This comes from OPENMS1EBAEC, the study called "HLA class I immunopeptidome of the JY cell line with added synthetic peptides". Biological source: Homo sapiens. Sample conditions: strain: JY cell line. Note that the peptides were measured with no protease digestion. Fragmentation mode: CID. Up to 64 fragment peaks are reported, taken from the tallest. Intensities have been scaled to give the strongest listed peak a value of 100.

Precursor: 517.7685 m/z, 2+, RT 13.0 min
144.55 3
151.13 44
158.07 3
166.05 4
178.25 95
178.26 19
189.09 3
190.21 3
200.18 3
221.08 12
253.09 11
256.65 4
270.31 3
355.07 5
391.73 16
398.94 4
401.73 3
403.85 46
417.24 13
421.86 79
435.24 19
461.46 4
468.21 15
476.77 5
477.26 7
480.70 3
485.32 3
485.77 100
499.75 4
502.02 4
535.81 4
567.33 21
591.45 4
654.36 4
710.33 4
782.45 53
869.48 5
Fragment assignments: 166.05 y1 +M[+15.9949], 253.09 y2 +S, 468.21 y4 +SK, 710.33 y6 +IE, 567.33 b5, 654.36 b6 +S, 782.45 b7 +K, 391.73 b7++, 869.48 b8 +S, 435.24 b8++, 189.09 y2-CH4SO, 485.77 precursor-CH4SO++
Leading candidate: APRIESKSM[+15.9949] (firm, 99%)
Modified residues: oxidation on M9; Intensity explained: 40%; Precursor neutral mass: 1033.522 Da